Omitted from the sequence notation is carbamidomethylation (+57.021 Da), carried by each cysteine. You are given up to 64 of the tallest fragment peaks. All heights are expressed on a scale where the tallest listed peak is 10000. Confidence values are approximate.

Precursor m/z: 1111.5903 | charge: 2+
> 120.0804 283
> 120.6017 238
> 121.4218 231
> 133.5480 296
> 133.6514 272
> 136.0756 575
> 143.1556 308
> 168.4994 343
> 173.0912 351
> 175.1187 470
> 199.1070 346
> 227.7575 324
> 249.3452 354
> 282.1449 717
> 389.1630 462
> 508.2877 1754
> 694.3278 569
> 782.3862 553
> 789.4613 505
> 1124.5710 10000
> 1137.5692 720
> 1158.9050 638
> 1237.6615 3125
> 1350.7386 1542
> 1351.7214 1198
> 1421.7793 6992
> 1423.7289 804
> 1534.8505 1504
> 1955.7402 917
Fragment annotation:
1124.57  y(10)+
1421.78  y(13)+
1237.66  y(11)+
508.29  y(4)+
1350.74  y(12)+
1534.85  y(14)+
136.08  immonium Y
175.12  y(1)+
389.16  b(4)+
173.09  b(2)+
199.11  int(PT)
Best hit: TATDPTTIALLPIGYADGYLR (90%)
Precursor mass error: +1.3 ppm
Explained intensity: 75%
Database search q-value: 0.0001
Observed mass: 2221.166 Da

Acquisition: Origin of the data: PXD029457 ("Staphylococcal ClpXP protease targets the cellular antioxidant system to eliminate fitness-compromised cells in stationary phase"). The sample was prepared from Staphylococcus aureus. The digestion used trypsin. Note that the instrument was Orbitrap Fusion Lumos.